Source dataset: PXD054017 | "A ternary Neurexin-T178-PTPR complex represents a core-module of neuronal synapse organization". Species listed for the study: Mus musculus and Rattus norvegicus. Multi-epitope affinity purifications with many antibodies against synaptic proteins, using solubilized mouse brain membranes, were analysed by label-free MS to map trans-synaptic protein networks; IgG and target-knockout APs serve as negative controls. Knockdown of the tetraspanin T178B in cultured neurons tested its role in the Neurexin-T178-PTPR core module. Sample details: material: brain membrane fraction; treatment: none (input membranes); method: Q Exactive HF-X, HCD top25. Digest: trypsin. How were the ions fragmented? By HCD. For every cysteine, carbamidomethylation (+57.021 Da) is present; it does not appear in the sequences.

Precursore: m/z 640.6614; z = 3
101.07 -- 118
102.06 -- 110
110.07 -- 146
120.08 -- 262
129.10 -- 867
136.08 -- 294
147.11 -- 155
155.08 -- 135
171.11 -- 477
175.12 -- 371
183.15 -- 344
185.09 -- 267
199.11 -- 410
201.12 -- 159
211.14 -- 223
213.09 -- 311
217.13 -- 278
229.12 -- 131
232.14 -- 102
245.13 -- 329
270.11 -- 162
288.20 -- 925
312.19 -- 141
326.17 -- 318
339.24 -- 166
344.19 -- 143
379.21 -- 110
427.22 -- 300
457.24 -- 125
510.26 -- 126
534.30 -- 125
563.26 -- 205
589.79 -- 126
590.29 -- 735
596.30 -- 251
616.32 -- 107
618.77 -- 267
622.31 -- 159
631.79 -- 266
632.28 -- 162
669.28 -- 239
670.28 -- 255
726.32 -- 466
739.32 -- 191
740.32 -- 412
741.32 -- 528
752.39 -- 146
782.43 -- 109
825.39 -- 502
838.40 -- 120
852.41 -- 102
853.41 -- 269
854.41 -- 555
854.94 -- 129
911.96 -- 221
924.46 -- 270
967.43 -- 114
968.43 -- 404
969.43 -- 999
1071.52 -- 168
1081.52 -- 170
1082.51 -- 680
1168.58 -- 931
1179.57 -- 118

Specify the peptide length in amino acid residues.
The peptide has 17 residues.

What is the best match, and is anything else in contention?
PDGSGPLKPFVVYCDIR
Probability: 0.99

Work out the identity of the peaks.
Imm-F	120.08
Imm-Y	136.08
y1	175.12
a2	185.09
b2	213.09
b3	270.11
y2	288.20
int PLK	339.24
int PFV	344.19
y4	563.26
y5	726.32
b8	752.39
y13²⁺	782.43
y6	825.39
y16²⁺	911.96
y7	924.46
y8	1071.52
y9	1168.58

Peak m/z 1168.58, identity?
The signal at m/z 1168.58 corresponds to y9, namely the last 9 residues (PFVVYCDIR), charge 1+.

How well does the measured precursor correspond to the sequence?
From the calculated m/z, 640.6610, an error of +0.7 ppm follows.

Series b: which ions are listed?
b2, b3 and b8.

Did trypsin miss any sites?
No missed sites.